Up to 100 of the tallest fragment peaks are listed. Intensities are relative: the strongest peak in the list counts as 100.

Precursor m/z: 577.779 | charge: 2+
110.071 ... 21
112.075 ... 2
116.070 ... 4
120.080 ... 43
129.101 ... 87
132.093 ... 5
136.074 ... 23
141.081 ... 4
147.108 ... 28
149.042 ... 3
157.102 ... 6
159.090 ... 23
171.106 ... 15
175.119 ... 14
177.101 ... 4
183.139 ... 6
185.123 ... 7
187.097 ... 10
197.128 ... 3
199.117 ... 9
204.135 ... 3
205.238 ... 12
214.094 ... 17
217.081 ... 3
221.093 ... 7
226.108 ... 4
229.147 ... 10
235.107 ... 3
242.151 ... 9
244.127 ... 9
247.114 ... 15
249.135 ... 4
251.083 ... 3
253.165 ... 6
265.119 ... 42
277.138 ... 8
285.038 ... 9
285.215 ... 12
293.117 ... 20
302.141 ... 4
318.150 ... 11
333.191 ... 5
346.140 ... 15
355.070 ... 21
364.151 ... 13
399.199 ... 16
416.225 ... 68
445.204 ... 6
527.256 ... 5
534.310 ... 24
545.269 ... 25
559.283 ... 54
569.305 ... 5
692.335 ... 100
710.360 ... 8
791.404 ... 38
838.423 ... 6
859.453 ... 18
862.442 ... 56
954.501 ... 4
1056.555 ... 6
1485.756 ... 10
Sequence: EYAVFEPGSR
Match probability: 99%
Mods: none
Chemical formula: C52H75N13O17
Share of listed intensity explained: 47%
Backbone bonds with an ion: 6 of 9
Ions assigned:
175.12	y1
416.23	y4
545.27	y5
692.34	y6
791.40	y7
862.44	y8
293.12	b2
364.15	b3
399.20	y4-NH3
527.26	y5-H2O
346.14	b3-H2O
445.20	b4-H2O
265.12	a2
235.11	int YA
120.08	immonium F
136.07	immonium Y

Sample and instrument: Peptides were produced with trypsin as the protease.